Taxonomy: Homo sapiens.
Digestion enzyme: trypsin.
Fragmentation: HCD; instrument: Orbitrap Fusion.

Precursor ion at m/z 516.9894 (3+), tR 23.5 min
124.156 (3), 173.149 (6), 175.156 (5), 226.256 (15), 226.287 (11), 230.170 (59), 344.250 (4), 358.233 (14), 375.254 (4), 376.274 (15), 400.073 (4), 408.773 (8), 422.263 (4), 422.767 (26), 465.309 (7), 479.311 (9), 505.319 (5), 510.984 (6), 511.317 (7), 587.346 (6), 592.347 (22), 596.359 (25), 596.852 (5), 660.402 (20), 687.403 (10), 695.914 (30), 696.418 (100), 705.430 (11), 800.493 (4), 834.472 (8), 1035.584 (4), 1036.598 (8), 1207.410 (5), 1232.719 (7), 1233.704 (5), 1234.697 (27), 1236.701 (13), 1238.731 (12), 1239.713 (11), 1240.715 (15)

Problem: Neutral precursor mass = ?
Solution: Take the m/z, subtract 1.00728, multiply what remains by 3, and you get 1547.946 Da.

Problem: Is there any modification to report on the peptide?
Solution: Yes - a TMT 6/10/11-plex tag on the N-terminus, a TMT 6/10/11-plex tag on K2 and a TMT 6/10/11-plex tag on K7.

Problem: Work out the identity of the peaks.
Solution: 376.274 is y1 +K[TMT6plex], 505.319 is y2 +E, 592.347 is y3 +S, 705.430 is y4 +L, 834.472 is y5 +E, 596.359 is y6 2+ +K[TMT6plex], 358.233 is b1 +[TMT6plex]-Q, 422.767 is b3 2+ +K[TMT6plex]E, 479.311 is b4 2+ +L, 587.346 is b6 2+ +SE, 510.984 is precursor-H2O 3+, 511.317 is precursor-NH3 3+, 230.170 is tag ion

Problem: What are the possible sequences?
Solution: [TMT6plex]-QK[TMT6plex]ELSEK[TMT6plex]
ID confidence: almost certain, 99%
Competing matches: none in contention

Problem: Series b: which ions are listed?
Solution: b1, b3, b4 and b6.

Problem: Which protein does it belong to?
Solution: Poly [ADP-ribose] polymerase 2 (PARP2, Q9UGN5), residues 324 to 330; number of other genes with the same peptide: 1.

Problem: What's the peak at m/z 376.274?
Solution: m/z 376.274 = y1; the last residue (K), charge 1+.

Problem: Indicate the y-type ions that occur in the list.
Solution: y1, y2, y3, y4, y5 and y6.